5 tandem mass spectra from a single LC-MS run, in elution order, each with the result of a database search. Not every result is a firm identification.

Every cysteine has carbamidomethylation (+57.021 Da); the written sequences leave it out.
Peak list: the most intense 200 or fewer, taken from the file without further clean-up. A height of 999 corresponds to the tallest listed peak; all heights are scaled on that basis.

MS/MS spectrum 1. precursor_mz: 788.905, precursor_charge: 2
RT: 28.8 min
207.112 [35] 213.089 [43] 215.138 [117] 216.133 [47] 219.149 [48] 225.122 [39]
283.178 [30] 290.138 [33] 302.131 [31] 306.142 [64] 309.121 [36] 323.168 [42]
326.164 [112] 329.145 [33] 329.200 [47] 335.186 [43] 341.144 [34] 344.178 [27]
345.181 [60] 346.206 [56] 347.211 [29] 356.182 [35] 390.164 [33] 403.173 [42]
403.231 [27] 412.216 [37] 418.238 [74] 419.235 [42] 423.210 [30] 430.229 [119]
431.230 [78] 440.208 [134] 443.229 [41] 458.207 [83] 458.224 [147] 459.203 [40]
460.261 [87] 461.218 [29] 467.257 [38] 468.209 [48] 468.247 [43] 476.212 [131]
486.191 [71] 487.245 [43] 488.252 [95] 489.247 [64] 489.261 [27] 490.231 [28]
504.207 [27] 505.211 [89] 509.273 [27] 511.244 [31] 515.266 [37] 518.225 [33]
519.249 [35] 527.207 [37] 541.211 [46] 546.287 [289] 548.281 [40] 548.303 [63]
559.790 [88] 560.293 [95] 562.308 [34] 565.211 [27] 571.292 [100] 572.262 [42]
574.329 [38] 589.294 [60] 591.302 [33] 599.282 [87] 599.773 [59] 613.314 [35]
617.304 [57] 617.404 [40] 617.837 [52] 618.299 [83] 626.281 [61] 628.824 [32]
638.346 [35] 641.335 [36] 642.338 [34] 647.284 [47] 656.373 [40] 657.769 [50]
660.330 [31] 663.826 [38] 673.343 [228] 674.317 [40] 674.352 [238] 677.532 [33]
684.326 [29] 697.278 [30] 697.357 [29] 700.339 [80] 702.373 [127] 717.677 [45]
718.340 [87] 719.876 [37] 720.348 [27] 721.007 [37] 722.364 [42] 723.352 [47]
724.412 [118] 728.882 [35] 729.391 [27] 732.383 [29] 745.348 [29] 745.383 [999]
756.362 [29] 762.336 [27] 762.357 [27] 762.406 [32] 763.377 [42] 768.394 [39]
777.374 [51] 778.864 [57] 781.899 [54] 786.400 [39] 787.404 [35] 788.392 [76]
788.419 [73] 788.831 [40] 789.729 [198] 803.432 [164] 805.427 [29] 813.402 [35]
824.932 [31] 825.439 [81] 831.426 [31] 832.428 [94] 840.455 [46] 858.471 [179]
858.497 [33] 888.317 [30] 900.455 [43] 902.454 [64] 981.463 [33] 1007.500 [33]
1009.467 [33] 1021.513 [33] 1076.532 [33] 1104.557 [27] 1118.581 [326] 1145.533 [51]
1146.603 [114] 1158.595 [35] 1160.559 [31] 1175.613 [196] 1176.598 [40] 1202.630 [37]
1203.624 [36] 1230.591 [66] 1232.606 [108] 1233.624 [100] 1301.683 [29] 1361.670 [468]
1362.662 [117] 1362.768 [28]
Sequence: unknown
Measured neutral mass: 1575.795 Da
A peptide near this m/z would explain some peaks: TLEGGPYIAQEAQAK/2 at m/z 788.40, with b_2 215.138, y_3 346.206, b_5 458.224, y_5 546.287, b_7 718.340, y_7 745.383, b_8 831.426, y_8 858.471, y_10 1118.581, y_11 1175.613, y_13 1361.670

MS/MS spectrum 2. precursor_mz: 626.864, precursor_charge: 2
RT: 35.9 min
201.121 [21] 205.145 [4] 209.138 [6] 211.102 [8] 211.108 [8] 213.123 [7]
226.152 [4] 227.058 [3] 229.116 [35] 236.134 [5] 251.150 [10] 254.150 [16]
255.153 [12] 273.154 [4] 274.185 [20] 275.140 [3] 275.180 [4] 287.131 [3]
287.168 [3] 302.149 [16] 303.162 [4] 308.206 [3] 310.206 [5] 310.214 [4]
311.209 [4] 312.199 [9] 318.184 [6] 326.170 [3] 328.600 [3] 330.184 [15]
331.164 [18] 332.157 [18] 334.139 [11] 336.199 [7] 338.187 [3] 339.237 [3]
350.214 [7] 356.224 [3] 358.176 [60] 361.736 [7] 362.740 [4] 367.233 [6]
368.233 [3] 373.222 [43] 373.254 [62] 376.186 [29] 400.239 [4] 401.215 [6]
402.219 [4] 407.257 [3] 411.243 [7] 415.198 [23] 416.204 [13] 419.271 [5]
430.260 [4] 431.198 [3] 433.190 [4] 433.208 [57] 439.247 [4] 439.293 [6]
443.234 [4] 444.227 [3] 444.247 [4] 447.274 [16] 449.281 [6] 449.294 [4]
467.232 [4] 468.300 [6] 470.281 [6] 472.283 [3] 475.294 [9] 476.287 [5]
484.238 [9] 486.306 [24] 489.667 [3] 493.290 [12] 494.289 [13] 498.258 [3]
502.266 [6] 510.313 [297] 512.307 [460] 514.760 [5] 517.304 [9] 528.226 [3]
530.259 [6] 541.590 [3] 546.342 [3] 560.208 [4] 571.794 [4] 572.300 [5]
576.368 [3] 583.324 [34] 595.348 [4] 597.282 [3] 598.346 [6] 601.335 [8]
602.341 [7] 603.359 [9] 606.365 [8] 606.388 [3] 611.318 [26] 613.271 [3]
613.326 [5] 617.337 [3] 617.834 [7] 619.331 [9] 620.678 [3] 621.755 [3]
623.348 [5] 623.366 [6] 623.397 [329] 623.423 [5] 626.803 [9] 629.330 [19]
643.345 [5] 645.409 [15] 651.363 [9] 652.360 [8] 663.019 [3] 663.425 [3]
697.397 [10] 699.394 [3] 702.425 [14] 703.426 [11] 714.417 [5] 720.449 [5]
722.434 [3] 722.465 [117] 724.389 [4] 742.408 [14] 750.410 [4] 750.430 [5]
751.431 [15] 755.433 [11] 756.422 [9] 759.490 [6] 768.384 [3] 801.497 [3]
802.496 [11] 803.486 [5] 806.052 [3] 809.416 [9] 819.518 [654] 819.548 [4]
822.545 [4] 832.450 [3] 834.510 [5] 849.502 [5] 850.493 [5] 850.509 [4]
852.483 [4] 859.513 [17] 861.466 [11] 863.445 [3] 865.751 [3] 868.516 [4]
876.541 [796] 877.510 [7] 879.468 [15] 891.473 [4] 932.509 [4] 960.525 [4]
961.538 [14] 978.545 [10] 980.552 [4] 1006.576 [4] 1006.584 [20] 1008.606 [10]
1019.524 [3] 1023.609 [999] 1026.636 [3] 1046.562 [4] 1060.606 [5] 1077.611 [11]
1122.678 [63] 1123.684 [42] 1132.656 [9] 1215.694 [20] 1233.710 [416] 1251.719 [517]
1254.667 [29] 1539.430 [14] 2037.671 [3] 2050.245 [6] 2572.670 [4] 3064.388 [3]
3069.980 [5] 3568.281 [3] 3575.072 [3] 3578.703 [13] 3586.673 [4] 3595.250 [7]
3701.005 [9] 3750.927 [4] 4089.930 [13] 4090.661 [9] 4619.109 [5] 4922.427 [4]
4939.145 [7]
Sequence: no reliable match
Measured neutral mass: 1251.713 Da
A peptide near this m/z would explain some peaks: EVFGPVLHVVR/2 at m/z 626.36, with b_2 229.116, y_2 274.185, y_3 373.254, b_3 376.186, b_4 433.208, y_4 510.313, b_5 530.259, y_5 623.397, b_6 629.330, y_6 722.465, b_7 742.408, y_7 819.518, y_8 876.541, b_8 879.468, b_9 978.545, y_9 1023.609, b_10 1077.611, y_10 1122.678

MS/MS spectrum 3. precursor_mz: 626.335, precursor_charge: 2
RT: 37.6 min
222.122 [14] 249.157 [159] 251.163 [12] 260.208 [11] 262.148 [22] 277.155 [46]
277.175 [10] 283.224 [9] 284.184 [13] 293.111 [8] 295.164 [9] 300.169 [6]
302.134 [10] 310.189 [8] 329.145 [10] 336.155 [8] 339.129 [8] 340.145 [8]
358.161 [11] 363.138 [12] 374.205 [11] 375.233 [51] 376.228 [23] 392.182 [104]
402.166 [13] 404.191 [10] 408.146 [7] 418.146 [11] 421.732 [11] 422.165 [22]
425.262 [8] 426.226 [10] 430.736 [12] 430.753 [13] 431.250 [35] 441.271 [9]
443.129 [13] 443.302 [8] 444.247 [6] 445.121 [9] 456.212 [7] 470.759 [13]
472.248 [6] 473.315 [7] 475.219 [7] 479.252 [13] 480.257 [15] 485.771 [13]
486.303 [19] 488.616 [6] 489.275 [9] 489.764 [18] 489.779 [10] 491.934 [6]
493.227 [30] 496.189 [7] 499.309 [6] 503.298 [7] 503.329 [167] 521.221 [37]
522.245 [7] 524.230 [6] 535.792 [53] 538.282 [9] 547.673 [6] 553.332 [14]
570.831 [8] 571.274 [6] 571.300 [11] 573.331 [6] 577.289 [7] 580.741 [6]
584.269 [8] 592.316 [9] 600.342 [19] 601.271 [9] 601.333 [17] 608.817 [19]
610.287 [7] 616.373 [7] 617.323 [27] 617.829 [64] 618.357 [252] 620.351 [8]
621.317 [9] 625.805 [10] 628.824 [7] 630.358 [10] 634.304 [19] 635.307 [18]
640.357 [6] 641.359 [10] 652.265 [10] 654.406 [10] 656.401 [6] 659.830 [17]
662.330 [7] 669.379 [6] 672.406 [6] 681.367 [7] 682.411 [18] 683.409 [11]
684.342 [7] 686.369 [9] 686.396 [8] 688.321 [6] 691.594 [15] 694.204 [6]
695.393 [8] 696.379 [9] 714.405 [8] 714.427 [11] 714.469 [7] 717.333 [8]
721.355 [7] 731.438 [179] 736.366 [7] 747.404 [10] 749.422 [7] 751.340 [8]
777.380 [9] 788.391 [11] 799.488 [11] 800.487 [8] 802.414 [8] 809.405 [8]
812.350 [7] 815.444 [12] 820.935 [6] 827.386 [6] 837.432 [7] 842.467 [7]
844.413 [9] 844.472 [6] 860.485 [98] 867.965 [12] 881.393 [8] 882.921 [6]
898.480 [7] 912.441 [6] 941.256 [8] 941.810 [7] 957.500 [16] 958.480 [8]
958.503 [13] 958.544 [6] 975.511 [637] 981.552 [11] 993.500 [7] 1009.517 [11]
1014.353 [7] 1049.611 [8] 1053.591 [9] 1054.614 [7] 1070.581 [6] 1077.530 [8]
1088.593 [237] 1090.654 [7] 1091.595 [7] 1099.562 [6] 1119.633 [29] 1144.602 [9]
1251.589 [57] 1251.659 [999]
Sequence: no reliable match
Measured neutral mass: 1250.655 Da

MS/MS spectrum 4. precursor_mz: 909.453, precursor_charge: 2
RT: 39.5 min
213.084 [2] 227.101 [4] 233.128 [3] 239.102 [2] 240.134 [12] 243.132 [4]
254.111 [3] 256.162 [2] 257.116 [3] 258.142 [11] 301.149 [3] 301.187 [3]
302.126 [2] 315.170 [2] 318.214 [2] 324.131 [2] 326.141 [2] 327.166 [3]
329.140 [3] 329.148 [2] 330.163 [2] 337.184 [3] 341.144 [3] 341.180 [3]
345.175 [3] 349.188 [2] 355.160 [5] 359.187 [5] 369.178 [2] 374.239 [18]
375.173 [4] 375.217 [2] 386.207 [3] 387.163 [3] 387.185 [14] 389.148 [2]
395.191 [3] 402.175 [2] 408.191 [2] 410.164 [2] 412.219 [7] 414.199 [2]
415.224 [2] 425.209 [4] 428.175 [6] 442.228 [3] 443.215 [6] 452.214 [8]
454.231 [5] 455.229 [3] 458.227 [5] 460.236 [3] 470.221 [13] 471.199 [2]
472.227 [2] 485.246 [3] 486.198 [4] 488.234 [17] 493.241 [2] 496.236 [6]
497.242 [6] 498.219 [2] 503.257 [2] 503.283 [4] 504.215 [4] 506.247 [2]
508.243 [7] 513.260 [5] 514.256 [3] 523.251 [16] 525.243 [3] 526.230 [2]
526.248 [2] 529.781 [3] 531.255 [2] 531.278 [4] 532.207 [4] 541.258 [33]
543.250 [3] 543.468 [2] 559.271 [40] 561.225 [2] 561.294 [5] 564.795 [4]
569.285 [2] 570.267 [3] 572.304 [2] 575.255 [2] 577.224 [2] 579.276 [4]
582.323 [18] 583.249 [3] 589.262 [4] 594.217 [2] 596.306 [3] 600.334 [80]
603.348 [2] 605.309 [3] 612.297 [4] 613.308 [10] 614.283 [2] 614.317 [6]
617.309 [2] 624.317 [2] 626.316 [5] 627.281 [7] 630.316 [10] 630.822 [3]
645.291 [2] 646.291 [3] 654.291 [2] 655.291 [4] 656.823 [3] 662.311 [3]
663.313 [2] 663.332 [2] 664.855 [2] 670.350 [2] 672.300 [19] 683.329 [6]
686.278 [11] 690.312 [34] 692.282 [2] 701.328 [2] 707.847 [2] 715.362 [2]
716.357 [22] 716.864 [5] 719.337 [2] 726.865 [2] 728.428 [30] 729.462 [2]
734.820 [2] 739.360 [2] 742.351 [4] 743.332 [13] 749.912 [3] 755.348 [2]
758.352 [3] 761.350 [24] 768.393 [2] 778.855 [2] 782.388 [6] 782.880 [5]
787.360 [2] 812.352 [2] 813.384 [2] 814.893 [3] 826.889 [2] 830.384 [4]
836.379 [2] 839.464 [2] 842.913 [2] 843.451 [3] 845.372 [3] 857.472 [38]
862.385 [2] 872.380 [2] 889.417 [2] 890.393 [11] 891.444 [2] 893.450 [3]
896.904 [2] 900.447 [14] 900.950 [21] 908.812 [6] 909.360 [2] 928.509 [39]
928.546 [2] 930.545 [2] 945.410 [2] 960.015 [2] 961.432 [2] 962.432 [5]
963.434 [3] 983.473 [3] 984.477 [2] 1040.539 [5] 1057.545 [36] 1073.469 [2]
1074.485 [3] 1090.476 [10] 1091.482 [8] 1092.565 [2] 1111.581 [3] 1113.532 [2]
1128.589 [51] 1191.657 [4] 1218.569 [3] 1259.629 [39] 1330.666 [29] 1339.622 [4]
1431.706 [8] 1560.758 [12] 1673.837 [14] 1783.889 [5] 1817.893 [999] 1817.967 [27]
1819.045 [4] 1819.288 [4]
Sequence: no peptide assigned
Measured neutral mass: 1816.891 Da

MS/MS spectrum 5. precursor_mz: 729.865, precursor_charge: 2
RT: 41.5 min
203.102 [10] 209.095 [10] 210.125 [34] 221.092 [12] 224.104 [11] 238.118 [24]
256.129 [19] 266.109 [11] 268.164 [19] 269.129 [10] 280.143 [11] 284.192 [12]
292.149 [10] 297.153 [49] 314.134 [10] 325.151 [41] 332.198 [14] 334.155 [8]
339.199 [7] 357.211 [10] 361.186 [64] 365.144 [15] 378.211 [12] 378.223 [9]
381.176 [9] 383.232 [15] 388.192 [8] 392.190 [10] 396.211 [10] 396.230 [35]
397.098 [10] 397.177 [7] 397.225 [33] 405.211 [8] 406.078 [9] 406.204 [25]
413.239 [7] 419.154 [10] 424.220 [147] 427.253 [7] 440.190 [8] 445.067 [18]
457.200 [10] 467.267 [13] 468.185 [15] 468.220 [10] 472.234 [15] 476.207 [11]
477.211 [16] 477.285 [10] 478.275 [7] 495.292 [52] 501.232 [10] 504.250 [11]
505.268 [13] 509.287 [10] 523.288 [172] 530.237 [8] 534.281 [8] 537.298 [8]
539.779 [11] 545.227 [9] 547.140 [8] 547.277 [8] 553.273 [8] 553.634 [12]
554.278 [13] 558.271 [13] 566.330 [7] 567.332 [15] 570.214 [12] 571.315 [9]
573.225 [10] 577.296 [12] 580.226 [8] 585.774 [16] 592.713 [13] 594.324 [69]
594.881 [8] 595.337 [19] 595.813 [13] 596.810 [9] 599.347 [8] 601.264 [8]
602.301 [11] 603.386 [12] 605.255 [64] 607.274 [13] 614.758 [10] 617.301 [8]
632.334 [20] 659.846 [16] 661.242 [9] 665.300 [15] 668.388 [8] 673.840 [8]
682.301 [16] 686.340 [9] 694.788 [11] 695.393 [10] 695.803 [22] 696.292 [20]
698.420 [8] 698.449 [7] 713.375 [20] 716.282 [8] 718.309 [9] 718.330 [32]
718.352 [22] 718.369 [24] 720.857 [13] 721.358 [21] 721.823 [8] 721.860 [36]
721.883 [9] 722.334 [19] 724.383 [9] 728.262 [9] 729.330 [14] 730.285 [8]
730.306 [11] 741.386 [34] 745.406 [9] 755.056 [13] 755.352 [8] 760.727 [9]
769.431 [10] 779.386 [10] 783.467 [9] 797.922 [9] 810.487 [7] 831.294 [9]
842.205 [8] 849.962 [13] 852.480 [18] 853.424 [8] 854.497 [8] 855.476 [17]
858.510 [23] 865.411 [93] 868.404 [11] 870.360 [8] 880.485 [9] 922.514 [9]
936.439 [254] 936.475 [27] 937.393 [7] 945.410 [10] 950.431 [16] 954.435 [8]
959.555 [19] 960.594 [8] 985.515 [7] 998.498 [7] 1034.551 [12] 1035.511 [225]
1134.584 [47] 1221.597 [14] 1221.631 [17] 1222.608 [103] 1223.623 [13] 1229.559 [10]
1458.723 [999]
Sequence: no reliable match
Measured neutral mass: 1457.715 Da

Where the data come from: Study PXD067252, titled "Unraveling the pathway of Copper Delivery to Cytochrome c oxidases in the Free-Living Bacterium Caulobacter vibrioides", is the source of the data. Sample source (organism): Caulobacter vibrioides NA1000. Sample conditions: strain: NA1000; material: whole cells. Proteins were digested with trypsin. Spectrometer: timsTOF Pro.